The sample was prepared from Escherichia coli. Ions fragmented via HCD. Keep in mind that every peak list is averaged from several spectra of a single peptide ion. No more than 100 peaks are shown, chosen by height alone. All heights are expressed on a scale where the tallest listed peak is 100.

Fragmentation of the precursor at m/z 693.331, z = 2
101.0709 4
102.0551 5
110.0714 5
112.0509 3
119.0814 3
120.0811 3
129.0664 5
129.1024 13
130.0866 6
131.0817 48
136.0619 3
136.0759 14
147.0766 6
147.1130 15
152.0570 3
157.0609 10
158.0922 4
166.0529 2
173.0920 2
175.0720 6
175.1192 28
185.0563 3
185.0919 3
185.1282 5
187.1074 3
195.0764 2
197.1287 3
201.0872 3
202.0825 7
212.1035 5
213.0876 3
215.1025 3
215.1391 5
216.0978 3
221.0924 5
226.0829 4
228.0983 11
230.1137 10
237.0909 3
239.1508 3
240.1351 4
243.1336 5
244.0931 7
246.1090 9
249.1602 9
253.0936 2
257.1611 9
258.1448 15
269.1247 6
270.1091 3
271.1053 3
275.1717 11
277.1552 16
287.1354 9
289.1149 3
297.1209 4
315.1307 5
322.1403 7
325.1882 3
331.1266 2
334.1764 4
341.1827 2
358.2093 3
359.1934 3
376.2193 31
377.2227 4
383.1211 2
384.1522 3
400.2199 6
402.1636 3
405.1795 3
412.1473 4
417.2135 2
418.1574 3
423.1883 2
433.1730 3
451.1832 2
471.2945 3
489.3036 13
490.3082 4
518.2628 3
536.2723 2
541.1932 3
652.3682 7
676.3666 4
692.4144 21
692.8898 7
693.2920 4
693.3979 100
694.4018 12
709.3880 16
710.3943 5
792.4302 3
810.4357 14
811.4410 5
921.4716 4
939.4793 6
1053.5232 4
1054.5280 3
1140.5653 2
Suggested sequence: SASSNETGYLTQK
Confidence: 95%
PTMs: none | Explained intensity: 57% | Bond coverage: 10 of 12 | Order taken from the database: S1-S3
Peak assignments: 131.0817 a2; 376.2193 y3; 277.1552 internal YL; 709.3880 y6; 147.1130 y1; 258.1448 y2-NH3; 136.0759 immonium Y; 810.4357 y7; 129.1024 y1-H2O; 489.3036 y4; 275.1717 y2; 228.0983 b3-H2O; 230.1137 internal TQ; 157.0609 internal SS-H2O; 257.1611 y2-H2O; 246.1090 b3; 249.1602 internal YL-CO; 652.3682 y5; 244.0931 internal NE; 322.1403 internal TGY; 202.0825 internal SN; 147.0766 internal SS-CO; 175.0720 internal SS; 130.0866 y1-NH3; 939.4793 y8; 215.1391 internal LT; 315.1307 b4-H2O; 811.4410 y7 isotope; 212.1035 internal TQ-H2O; 102.0551 immonium E; 221.0924 internal GY; 710.3943 y6 isotope; 226.0829 internal NE-H2O; 377.2227 y3 isotope; 490.3082 y4 isotope; 334.1764 internal GYL; 921.4716 y8-H2O; 1053.5232 y9; 101.0709 immonium Q; 197.1287 internal LT-H2O; 418.1574 internal SSNE; 216.0978 internal NE-CO; 1054.5280 y9 isotope; 518.2628 y9-H2O^2; 792.4302 y7-H2O; 289.1149 internal SSN; 358.2093 y3-H2O; 359.1934 y3-NH3; 271.1053 internal SSN-H2O; 471.2945 y4-H2O; 402.1636 internal NETG; 331.1266 internal SNE; 451.1832 internal ETGY